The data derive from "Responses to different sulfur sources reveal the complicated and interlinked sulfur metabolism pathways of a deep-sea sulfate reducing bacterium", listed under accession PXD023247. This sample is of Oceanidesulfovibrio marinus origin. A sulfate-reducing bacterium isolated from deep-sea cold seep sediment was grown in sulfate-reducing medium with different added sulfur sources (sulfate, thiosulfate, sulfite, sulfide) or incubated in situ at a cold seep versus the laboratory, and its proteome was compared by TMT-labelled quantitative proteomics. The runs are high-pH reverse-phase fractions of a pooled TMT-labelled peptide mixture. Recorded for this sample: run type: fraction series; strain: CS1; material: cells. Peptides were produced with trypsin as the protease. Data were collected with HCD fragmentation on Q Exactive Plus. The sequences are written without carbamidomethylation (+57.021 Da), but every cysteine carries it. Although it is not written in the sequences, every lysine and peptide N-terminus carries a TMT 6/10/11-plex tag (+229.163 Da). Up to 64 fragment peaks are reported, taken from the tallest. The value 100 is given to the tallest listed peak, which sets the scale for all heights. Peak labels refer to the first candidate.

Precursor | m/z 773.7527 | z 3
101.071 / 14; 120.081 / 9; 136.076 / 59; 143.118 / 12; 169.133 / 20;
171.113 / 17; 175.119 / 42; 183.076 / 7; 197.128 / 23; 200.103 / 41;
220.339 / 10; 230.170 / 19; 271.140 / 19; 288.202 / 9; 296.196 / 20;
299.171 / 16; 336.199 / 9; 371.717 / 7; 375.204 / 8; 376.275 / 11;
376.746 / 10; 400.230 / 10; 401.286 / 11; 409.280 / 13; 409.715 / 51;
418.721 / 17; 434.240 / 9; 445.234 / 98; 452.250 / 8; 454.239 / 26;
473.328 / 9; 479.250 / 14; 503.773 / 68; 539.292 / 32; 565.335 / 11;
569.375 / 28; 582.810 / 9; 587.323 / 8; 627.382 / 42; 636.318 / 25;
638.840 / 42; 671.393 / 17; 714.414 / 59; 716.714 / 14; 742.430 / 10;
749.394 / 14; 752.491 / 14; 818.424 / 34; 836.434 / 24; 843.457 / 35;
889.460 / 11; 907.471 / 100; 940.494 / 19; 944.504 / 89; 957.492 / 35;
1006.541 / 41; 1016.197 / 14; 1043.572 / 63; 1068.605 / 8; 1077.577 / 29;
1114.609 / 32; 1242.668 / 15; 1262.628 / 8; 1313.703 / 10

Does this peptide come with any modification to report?
No.

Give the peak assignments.
175.119: y1 +R
288.202: y2 +L
401.286: y3 +L
627.382: y5 +PE
714.414: y6 +S
843.457: y7 +E
944.504: y8 +T
1043.572: y9 +V
1114.609: y10 +A
1242.668: y11 +Q
1313.703: y12 +A
636.318: b4
836.434: b6 +LS
907.471: b7 +A
1006.541: b8 +V
1077.577: b9 +A
818.424: b6-H2O
889.460: b7-H2O
143.118: int(AV-CO)
171.113: int(AV)
200.103: int(AQ)
271.140: int(AQA)
299.171: int(VAQ)
101.071: Q immonium
136.076: Y immonium
230.170: tag ion

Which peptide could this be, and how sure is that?
YGADLSAVAQAVTESPELLR
Probability correct: 99%

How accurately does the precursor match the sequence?
+1.8 ppm, based on a calculated m/z of 773.7513.

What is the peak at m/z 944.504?
m/z 944.504 represents y8, namely the last 8 residues (TESPELLR), charge 1+.

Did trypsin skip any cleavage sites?
Zero missed sites.

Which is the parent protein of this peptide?
ATP synthase subunit delta (atpH, A0ABX6NIG0), residues 29 to 48.